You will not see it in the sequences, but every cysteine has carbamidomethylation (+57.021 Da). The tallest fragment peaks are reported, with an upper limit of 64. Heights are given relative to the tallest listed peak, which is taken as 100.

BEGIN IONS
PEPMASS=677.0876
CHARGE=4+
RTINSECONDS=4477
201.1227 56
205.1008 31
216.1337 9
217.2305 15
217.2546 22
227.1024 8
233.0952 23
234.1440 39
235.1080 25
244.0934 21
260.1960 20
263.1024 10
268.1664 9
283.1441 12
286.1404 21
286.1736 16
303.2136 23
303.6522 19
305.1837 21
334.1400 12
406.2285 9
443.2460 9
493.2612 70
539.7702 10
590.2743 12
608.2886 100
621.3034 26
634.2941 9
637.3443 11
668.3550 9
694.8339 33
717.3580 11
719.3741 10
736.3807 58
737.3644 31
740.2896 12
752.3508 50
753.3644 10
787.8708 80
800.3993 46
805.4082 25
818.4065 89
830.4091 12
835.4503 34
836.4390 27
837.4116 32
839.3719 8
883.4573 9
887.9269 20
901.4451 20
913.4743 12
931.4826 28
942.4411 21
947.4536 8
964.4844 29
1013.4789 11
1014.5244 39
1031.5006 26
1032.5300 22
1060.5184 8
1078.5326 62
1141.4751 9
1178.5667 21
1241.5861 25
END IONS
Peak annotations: int(TV) = 201.1227 | int(TM-28) = 205.1008 | y2-18 = 216.1337 | int(TM) = 233.0952 | y2 = 234.1440 | int(DF-28) = 235.1080 | int(NE) = 244.0934 | int(DF) = 263.1024 | b3-18 = 268.1664 | int(VAD) = 286.1404 | b3 = 286.1736 | y3 = 305.1837 | int(ADF) = 334.1400 | y4 = 406.2285 | y5 = 493.2612 | y10^2 = 539.7702 | y6-18 = 590.2743 | y6 = 608.2886 | y11^2 = 621.3034 | y12^2 = 694.8339 | b7 = 717.3580 | y7 = 736.3807 | y13^2 = 752.3508 | y14^2 = 787.8708 | b8-18 = 800.3993 | b15-18^2 = 805.4082 | b8 = 818.4065 | y8 = 835.4503 | y15^2 = 837.4116 | y16^2 = 887.9269 | b9-18 = 913.4743 | b9 = 931.4826 | y9-17 = 947.4536 | y9 = 964.4844 | b10-18 = 1014.5244 | b10 = 1032.5300 | y10-18 = 1060.5184 | y10 = 1078.5326 | y11 = 1241.5861
Putative peptide: IATMKGDTITVADFYNEVKN[+0.9840]STASK [very strong, 99%]
PTMs: deamidation on N20 | Precursor mass error: -1.9 ppm | Matched intensity: 76% | Bonds covered: 18 of 24 | From protein: Foldase protein PrsA (prsA, Q8CVC6) | Organism: Streptococcus mutans | Neutral mass: 2704.321 Da | Order not fixed by the main ion series: I1-T3, M4-D7, S24-K25

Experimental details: The sample was sourced from Streptococcus mutans serotype C. Digestion of the proteins employed trypsin. Recorded on Q Exactive HF.